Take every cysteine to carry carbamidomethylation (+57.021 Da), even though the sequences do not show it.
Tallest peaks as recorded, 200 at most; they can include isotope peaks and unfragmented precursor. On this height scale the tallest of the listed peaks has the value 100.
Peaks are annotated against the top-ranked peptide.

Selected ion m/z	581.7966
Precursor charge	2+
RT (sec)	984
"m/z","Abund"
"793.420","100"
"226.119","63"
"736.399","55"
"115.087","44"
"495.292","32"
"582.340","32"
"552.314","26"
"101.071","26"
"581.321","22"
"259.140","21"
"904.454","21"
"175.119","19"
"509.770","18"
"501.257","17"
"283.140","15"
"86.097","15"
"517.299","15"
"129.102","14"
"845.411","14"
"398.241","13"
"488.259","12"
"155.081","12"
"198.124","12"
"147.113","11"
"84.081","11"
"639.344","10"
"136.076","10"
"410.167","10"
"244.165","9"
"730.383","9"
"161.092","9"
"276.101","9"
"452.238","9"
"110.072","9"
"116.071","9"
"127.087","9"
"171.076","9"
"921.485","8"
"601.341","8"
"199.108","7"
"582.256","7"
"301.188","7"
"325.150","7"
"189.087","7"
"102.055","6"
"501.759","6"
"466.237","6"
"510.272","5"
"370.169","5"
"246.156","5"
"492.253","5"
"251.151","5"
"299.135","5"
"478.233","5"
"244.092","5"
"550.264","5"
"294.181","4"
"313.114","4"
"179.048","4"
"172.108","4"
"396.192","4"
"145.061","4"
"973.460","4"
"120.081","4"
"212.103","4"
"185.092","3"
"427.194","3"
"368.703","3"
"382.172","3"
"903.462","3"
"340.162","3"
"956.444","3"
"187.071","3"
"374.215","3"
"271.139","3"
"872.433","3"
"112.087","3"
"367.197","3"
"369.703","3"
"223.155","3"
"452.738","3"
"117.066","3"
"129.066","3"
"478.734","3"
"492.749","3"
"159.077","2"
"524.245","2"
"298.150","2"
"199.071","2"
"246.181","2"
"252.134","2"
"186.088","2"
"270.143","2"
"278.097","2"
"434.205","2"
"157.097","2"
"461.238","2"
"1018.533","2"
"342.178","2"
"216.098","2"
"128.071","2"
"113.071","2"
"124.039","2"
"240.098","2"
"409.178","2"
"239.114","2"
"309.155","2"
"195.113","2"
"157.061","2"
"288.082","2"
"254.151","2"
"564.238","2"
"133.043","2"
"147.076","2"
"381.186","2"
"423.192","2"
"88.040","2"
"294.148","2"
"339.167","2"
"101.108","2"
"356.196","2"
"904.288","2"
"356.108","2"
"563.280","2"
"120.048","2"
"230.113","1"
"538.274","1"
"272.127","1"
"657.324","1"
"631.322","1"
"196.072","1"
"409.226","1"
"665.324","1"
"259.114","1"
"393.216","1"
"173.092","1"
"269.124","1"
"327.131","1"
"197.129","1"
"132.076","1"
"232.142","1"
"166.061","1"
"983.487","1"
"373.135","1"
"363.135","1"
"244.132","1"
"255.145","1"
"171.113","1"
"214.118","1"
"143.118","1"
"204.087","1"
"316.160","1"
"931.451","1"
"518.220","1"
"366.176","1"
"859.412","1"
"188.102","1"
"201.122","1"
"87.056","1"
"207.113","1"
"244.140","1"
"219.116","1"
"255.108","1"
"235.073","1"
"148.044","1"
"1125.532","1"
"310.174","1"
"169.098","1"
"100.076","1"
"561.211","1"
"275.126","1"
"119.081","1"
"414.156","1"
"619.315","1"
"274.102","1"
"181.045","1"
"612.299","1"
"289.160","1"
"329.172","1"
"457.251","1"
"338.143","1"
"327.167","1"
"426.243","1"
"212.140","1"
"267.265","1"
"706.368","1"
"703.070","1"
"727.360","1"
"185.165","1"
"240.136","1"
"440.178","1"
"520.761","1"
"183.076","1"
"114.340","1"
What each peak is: [(147.113, "y1"), (244.165, "y2"), (301.188, "y3"), (398.241, "y4"), (495.292, "y5"), (552.314, "y6"), (639.344, "y7"), (736.399, "y8"), (368.703, "y8²⁺"), (793.420, "y9"), (921.485, "y10"), (461.238, "y10²⁺"), (1018.533, "y11"), (509.770, "y11²⁺"), (145.061, "b2"), (370.169, "b4"), (427.194, "b5"), (524.245, "b6"), (129.102, "y1-H2O"), (903.462, "y10-H2O"), (904.454, "y10-NH3"), (452.238, "y10-H2O²⁺"), (501.257, "y11-NH3²⁺"), (410.167, "b5-NH3"), (117.066, "a2"), (214.118, "a3"), (342.178, "a4"), (127.087, "int. GP-CO"), (155.081, "int. GP"), (157.097, "int. PS-CO"), (185.092, "int. PS"), (186.088, "int. QG"), (195.113, "int. PP"), (198.124, "int. PQ-CO"), (226.119, "int. PQ"), (252.134, "int. GPP"), (283.140, "int. GPQ"), (299.135, "int. GPSG"), (309.155, "int. GPPG"), (339.167, "int. PSGP"), (340.162, "int. GPQG"), (84.081, "imm(K-NH3)"), (101.071, "imm(Q)"), (101.108, "imm(K)"), (452.738, "y10-H2O²⁺+i"), (501.759, "y11-NH3²⁺+i"), (510.272, "y11²⁺+i")]
Best match: SGPQGPSGPPGPK
Certainty: very high
Mods: none; Calculated monoisotopic mass: 1161.5778 Da; Precursor error: +0.7 ppm; Matched intensity: 52%; Cleavages seen: 11 of 12; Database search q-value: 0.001; Order not shown by the fragments: S1-G2

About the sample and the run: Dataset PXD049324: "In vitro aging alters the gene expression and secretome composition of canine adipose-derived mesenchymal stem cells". Biological source: Canis lupus familiaris. Proteins were subjected to digestion with trypsin. Instrument: Q Exactive Plus.